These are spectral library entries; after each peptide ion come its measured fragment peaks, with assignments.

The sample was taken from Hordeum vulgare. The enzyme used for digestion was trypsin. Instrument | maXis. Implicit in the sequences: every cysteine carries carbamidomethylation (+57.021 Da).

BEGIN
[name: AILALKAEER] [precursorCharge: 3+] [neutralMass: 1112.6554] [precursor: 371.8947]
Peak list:
251.152: 126 | 267.000: 144 | 268.125: 83 | 271.179: 73 | 272.136: 213
282.123: 75 | 282.155: 79 | 285.008: 148 | 287.140: 100 "y2-NH3" | 288.204: 295
289.163: 1000 | 299.148: 76 | 304.164: 421 "y2" | 306.126: 119 | 312.177: 80
319.138: 110 | 338.188: 73 | 343.201: 86 | 353.199: 82 | 355.070: 116
370.181: 136 | 387.169: 85 | 391.210: 122 | 399.235: 84 | 404.191: 843
417.248: 242 | 433.205: 200 "y3" | 433.241: 77 | 482.223: 83 | 504.245: 982 "y4"
510.260: 106 | 517.277: 285 | 528.281: 88 | 546.289: 90 | 549.299: 103
567.305: 160 | 595.300: 90 | 632.340: 579 "y5" | 745.423: 189 "y6" | 816.460: 77 "y7"
END
Match confidence: 0.99

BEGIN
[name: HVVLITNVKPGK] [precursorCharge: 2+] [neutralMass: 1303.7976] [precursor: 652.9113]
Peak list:
262.149: 58 | 301.190: 1000 "y3" | 315.164: 164 | 318.195: 350 "b3-H2O" | 326.195: 69
336.205: 292 "b3" | 344.172: 82 | 356.171: 65 | 429.286: 112 "y4" | 443.258: 77
449.290: 221 "b4" | 453.696: 91 | 476.286: 80 | 488.259: 108 | 507.357: 78
528.357: 131 "y5" | 541.336: 160 | 547.298: 91 | 551.309: 100 | 562.375: 101 "b5"
618.354: 64 | 739.473: 51 | 743.443: 81 "y7" | 788.469: 62 | 856.533: 165 "y8"
969.619: 80 "y9" | 1067.677: 130
END
Match confidence: 0.99

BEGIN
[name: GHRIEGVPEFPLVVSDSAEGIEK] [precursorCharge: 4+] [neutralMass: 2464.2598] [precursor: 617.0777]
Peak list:
258.143: 125 "y2-H2O" | 261.159: 134 | 276.156: 204 "y2" | 284.126: 120 | 310.214: 332 "int PLV"
346.175: 104 | 374.174: 817 "int PEF" | 389.240: 126 "y3" | 414.227: 95 | 446.264: 427 "y4"
471.229: 131 "int PEFP" | 487.254: 156 "int EFPL" | 488.255: 170 "b9++" | 529.193: 112 | 539.340: 98
547.318: 118 | 555.325: 126 | 557.301: 124 "y5-H2O" | 561.792: 437 "b10++" | 575.305: 494 "y5"
584.311: 427 "int PEFPL" | 593.316: 125 "b5" | 610.323: 101 "b11++" | 619.347: 150 | 646.346: 327 "y6"
650.343: 148 "b6" | 655.389: 102 | 662.335: 152 | 683.377: 253 "int PEFPLV" | 690.383: 129
721.419: 198 | 733.377: 534 "y7" | 749.409: 907 "b7" | 803.461: 124 | 827.466: 100
848.404: 542 "y8" | 935.436: 1000 "y9" | 975.502: 210 "b9" | 1034.505: 334 "y10" | 1133.570: 98 "y11"
END
Match confidence: 0.99